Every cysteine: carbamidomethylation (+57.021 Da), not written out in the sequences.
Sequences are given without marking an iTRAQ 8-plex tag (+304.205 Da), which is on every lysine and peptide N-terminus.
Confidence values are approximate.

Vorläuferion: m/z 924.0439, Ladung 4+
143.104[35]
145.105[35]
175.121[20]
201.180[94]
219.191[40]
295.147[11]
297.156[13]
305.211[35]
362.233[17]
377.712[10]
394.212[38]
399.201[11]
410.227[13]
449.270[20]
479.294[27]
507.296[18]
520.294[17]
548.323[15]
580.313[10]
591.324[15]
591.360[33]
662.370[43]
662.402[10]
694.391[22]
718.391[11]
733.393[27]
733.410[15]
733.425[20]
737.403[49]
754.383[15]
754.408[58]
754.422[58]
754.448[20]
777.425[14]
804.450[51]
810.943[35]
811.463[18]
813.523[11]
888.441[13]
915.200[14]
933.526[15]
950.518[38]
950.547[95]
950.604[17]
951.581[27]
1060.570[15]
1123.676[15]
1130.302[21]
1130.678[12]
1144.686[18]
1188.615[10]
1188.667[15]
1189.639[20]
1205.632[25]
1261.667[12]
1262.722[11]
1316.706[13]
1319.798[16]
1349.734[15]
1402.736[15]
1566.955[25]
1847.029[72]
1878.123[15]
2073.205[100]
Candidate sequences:
1. GSAAAAAQQQKPPAQLPSKPVPPSQAVR	0.90
Modified residues: only the fixed ones; Intensity explained: 38%; Bonds covered: 13 of 27; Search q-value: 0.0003; Source protein: Hyaluronan/mRNA-binding protein domain-containing protein (Ahy_A09g045974, A0A445BNJ1); Taxon: Arachis hypogaea
Ions assigned: y1 = 175.12, y7 = 754.42, y7 2+ = 377.71, y9 = 950.55, y12 = 1566.96, y17 = 2073.21, b1 = 362.23, b2 = 449.27, b3 = 520.29, b5 = 662.37, b6 = 733.41, b7 = 804.45, b9 = 1060.57, b10 = 1188.62, b19 3+ = 915.20, y7-NH3 = 737.40, y9-NH3 = 933.53, int PAQ = 297.16, int AAQQ = 399.20, cleaved tag = 305.21

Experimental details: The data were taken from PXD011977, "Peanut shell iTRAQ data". The sample was obtained from Arachis hypogaea. Enzyme: trypsin. The experiment used TripleTOF 5600 as its mass spectrometer.